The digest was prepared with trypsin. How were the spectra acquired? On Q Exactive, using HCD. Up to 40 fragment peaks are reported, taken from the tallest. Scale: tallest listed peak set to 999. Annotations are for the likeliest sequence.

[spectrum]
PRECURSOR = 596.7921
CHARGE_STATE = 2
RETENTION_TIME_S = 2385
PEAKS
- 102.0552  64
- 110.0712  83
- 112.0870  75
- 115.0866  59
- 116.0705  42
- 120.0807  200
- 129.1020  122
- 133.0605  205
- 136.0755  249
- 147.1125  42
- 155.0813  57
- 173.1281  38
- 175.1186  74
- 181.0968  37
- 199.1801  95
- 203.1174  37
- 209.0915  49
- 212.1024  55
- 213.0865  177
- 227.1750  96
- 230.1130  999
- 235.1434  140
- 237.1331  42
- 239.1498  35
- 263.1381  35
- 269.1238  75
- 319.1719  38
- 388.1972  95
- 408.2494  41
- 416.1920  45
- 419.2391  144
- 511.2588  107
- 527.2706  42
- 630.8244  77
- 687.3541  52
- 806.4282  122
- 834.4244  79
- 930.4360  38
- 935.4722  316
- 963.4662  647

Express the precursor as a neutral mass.
Result 1191.570 Da; calc: (m/z − 1.00728) × 2.

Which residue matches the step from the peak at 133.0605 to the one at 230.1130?
Gap: 97.0525 | Match: proline (P) | Residue mass: 97.0528

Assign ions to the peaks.
133.0605 is y1, 230.1130 is y2, 930.4360 is y9, 263.1381 is b2, 419.2391 is b3, 687.3541 is b7, 834.4244 is b8, 963.4662 is b9, 212.1024 is y2-H2O, 213.0865 is y2-NH3, 235.1434 is a2, 806.4282 is a8, 935.4722 is a9, 155.0813 is PG internal, 269.1238 is PGGG internal, 416.1920 is PGGGF internal, 102.0552 is immonium E, 112.0870 is immonium R-NH3, 120.0807 is immonium F, 136.0755 is immonium Y

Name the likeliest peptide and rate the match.
  YVRPGGGFEPN 99%

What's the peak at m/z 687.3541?
Peak at m/z 687.3541, assigned b7: the first 7 residues (YVRPGGG), charge 1+.